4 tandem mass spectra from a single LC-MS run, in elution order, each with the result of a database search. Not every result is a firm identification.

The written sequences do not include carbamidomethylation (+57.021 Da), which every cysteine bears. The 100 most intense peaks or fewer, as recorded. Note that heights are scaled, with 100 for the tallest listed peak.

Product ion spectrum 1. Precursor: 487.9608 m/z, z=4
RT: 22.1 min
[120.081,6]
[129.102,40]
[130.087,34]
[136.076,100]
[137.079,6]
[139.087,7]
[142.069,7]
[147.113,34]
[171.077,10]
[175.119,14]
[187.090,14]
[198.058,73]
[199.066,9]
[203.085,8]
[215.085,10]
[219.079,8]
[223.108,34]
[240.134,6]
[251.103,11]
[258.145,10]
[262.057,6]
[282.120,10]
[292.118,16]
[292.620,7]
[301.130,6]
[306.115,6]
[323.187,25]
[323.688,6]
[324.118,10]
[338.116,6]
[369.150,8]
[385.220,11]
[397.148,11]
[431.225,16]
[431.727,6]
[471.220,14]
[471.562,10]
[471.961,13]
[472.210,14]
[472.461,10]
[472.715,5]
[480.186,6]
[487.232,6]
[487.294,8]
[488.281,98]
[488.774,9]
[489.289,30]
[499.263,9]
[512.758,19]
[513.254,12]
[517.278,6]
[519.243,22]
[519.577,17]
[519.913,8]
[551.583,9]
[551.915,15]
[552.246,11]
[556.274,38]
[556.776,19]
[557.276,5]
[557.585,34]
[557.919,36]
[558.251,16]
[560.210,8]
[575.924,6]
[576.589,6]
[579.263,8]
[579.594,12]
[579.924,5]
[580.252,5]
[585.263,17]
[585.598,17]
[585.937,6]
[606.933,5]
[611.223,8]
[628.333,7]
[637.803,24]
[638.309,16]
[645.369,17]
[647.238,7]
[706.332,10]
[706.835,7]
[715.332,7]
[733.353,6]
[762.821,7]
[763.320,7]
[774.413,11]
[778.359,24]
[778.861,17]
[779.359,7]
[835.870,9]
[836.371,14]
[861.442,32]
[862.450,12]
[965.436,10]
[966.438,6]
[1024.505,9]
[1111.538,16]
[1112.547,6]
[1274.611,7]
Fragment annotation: y1+ 147.113 | y5+ 645.369 | y5++ 323.187 | y6+ 774.413 | y7+ 861.442 | y7++ 431.225 | y8+ 1024.505 | y8++ 512.758 | y9+ 1111.538 | y9++ 556.274 | y10+ 1274.611 | y10++ 637.803 | y11++ 706.332 | y11+++ 471.220 | y13++ 778.359 | y13+++ 519.243 | y14++ 835.870 | y14+++ 557.585 | b6++ 338.116 | y1-H2O+ 129.102 | y1-NH3+ 130.087 | y2-H2O+ 258.145 | b2-CH4SO+ 215.085 | b6-CH4SO+ 611.223 | precursor-CH4SO++++ 471.961 | int. YS-CO 223.108 | int. YS 251.103 | int. GSH 282.120 | int. HY 301.130 | int. RVE 385.220 | int. N[+0.9840]GSH 397.148 | int. ENRV 499.263 | imm(Y) 136.076 | imm(Y) 13C 137.079 | y5++ 13C 323.688 | y7++ 13C 431.727 | precursor-CH4SO++++ 13C 472.210 | precursor-CH4SO++++ 13C2 472.461 | precursor-CH4SO++++ 13C3 472.715 | y8++ 13C 513.254 | y13+++ 13C 519.577 | y13+++ 13C2 519.913 | y9++ 13C 556.776 | y9++ 13C2 557.276 | y14+++ 13C 557.919 | y14+++ 13C2 558.251 | y10++ 13C 638.309 | y11++ 13C 706.835 | y13++ 13C 778.861 | y13++ 13C2 779.359 | y14++ 13C 836.371 | y7+ 13C 862.450 | y9+ 13C 1112.547
Peptide call: MM[+15.9949]N[+0.9840]GSHYSYSENRVEK (50%); else M[+15.9949]MN[+0.9840]GSHYSYSENRVEK (45%)
Positional isomers that this scan does not fully resolve.
From protein: Parkinson disease protein 7 homolog (PARK7, Q5E946)
Protein's organism: Bos taurus

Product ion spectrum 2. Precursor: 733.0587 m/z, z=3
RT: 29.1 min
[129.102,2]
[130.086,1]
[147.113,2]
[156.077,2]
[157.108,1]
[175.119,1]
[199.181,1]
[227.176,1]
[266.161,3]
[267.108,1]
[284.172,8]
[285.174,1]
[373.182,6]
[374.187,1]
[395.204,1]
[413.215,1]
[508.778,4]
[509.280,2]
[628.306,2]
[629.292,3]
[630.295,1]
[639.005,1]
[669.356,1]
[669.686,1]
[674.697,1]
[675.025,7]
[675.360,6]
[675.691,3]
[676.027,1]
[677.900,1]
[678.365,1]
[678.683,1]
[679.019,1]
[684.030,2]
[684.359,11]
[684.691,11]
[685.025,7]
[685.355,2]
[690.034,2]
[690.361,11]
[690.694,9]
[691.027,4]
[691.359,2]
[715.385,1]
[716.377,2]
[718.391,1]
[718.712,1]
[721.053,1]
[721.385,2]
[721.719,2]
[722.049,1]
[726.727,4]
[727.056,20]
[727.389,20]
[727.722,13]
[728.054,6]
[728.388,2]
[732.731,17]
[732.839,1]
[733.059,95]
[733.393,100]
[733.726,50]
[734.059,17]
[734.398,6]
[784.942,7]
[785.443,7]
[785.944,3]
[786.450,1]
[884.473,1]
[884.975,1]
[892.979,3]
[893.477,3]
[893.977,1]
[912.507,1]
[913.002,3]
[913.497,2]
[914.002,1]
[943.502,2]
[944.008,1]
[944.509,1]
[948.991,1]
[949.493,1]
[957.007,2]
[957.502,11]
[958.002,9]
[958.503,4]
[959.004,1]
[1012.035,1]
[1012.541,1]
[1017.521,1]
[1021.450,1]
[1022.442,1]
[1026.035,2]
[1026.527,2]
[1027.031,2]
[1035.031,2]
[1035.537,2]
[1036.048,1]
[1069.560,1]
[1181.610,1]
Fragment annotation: y1+ 147.113 | y2+ 284.172 | y3+ 413.215 | y5+ 629.292 | y10+ 1181.610 | y11++ 669.356 | y16++ 913.002 | b3+ 373.182 | b9++ 508.778 | b12++ 677.900 | b14++ 784.942 | b16++ 892.979 | b17++ 957.502 | b18++ 1026.035 | y1-H2O+ 129.102 | y1-NH3+ 130.086 | y2-H2O+ 266.161 | y3-H2O+ 395.204 | y18-H2O++ 1012.035 | b16-NH3++ 884.473 | b17-NH3++ 948.991 | b18-NH3++ 1017.521 | precursor-H2O+++ 727.056 | precursor+++ 733.059 | int. EH 267.108 | y2+ 13C 285.174 | b3+ 13C 374.187 | b9++ 13C 509.280 | y5+ 13C 630.295 | precursor-H2O+++ 13C 727.389 | precursor-H2O+++ 13C2 727.722 | precursor-H2O+++ 13C3 728.054 | precursor+++ 13C 733.393 | precursor+++ 13C2 733.726 | precursor+++ 13C3 734.059 | b14++ 13C 785.443 | b14++ 13C2 785.944 | b14++ 13C3 786.450 | b16-NH3++ 13C 884.975 | b16++ 13C 893.477 | b16++ 13C2 893.977 | y16++ 13C 913.497 | y16++ 13C2 914.002 | b17-NH3++ 13C 949.493 | b17++ 13C 958.002 | b17++ 13C2 958.503 | b17++ 13C3 959.004 | y18-H2O++ 13C 1012.541 | b18++ 13C 1026.527 | b18++ 13C2 1027.031
Peptide call: RTDSLSSLRPIKVDSQ[+0.9840]EHK (98%)
Precursor mass error: +2.0 ppm
From protein: Beta-crystallin B2 (CRYBB2, P02522)
Protein's organism: Bos taurus

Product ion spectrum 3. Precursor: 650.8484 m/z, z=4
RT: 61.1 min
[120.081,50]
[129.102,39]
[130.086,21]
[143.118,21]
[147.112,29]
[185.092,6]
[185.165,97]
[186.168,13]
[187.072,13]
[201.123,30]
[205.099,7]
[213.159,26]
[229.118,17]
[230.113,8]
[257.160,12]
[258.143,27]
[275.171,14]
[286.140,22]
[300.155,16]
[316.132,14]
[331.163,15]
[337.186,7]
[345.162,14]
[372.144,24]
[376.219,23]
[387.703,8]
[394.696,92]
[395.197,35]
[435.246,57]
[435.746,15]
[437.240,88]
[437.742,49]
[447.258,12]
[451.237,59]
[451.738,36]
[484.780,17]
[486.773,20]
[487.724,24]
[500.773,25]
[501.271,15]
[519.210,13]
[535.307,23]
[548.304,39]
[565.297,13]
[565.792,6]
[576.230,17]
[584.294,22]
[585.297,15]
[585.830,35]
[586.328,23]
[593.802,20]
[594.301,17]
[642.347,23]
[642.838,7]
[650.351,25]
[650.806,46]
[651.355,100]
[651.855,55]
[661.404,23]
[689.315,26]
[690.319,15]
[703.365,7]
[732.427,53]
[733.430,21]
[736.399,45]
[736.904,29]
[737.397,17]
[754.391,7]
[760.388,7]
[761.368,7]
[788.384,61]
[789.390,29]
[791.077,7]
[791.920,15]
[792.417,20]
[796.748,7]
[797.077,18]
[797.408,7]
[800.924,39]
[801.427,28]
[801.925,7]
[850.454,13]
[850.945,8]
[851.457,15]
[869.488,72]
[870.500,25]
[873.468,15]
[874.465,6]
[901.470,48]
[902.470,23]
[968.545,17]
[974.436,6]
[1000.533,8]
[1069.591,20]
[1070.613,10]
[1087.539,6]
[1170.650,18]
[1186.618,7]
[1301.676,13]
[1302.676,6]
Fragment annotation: y1+ 147.112 | y2+ 275.171 | y3+ 376.219 | y4+ 447.258 | y5+ 548.304 | y7+ 732.427 | y8+ 869.488 | y8++ 435.246 | y9+ 968.545 | y9++ 484.780 | y10+ 1069.591 | y10++ 535.307 | y11+ 1170.650 | y11++ 585.830 | y12+ 1301.676 | y14++ 736.399 | y15++ 800.924 | y16++ 850.454 | y22+++ 796.748 | b2+ 213.159 | b5+ 584.294 | b7+ 788.384 | b7++ 394.696 | b8+ 901.470 | b8++ 451.237 | b9+ 1000.533 | b9++ 500.773 | b10++ 565.297 | b11+ 1186.618 | b11++ 593.802 | y1-H2O+ 129.102 | y1-NH3+ 130.086 | y2-H2O+ 257.160 | y2-NH3+ 258.143 | y12-H2O++ 642.347 | y12-NH3++ 642.838 | y15-H2O++ 791.920 | y15-NH3++ 792.417 | a2+ 185.165 | a7+ 760.388 | a8+ 873.468 | int. EG 187.072 | int. TV 201.123 | int. FG 205.099 | int. VE 229.118 | int. TQ 230.113 | int. VEG 286.140 | int. EGL 300.155 | int. HD[-18.0106]H 372.144 | int. HD[-18.0106]HF 519.210 | imm(F) 120.081 | a2+ 13C 186.168 | b7++ 13C 395.197 | y8++ 13C 435.746 | b8++ 13C 451.738 | b9++ 13C 501.271 | b5+ 13C 585.297 | y11++ 13C 586.328 | b11++ 13C 594.301 | y7+ 13C 733.430 | y14++ 13C 736.904 | b7+ 13C 789.390 | y22+++ 13C 797.077 | y22+++ 13C2 797.408 | y15++ 13C 801.427 | y15++ 13C2 801.925 | y8+ 13C 870.500 | a8+ 13C 874.465 | b8+ 13C 902.470 | y12+ 13C 1302.676
Peptide call: VIHD[-18.0106]HFGIVEGLMTTVHAITATQK (85%); else something else (15%)
Precursor mass error: +2.5 ppm
From protein: Glyceraldehyde-3-phosphate dehydrogenase (GAPDH, P10096)
Protein's organism: Bos taurus

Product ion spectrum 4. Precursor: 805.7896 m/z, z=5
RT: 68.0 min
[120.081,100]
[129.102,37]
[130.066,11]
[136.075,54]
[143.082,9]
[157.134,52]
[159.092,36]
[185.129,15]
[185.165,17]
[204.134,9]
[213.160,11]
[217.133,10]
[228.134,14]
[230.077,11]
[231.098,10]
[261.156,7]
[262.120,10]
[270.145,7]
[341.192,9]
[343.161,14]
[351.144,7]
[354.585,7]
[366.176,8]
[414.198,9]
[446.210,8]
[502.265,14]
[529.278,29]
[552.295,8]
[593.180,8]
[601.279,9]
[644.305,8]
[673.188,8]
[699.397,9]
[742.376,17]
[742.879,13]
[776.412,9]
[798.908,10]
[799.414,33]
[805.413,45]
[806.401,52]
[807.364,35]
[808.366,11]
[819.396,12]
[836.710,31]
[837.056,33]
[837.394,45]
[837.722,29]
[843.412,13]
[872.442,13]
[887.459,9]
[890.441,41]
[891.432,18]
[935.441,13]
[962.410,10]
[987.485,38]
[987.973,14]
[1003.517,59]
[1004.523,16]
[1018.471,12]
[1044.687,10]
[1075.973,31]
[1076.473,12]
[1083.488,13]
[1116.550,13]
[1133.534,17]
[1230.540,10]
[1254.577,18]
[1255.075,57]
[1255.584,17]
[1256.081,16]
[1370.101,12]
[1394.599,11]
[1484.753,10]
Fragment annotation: y2+ 204.134 | y3+ 341.192 | y5+ 529.278 | y6+ 644.305 | y8+ 935.441 | y16++ 1018.471 | y17++ 1075.973 | y20++ 1254.577 | y20+++ 836.710 | y27+++ 1083.488 | y28+++ 1116.550 | b2+ 143.082 | b9+ 890.441 | b10+ 1003.517 | b10++ 502.265 | y1-H2O+ 129.102 | b9-H2O+ 872.442 | int. IND 343.161 | int. DLH 366.176 | int. AIND 414.198 | imm(F) 120.081 | imm(Y) 136.075 | b10+ 13C 1004.523 | y17++ 13C 1076.473 | y20++ 13C 1255.075 | y20++ 13C2 1255.584 | y20++ 13C3 1256.081
Peptide call: AAFNSGKVDIVAINDPFIDLHYMVYM[+15.9949]FQYDSTHGK via the M+2 peak (50%); else AAFNSGKVDIVAINDPFIDLHYM[+15.9949]VYMFQYDSTHGK via the M+2 peak (35%); else something else (15%)
Positional isomers that this scan does not fully resolve.

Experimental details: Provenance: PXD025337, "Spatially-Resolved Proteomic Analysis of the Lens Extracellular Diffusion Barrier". The sample was sourced from Bos taurus. The sample: material: lens cortex (laser capture microdissected). Protease for the digest: trypsin. The measurements used Q Exactive Plus as the mass spectrometer and HCD for fragmentation.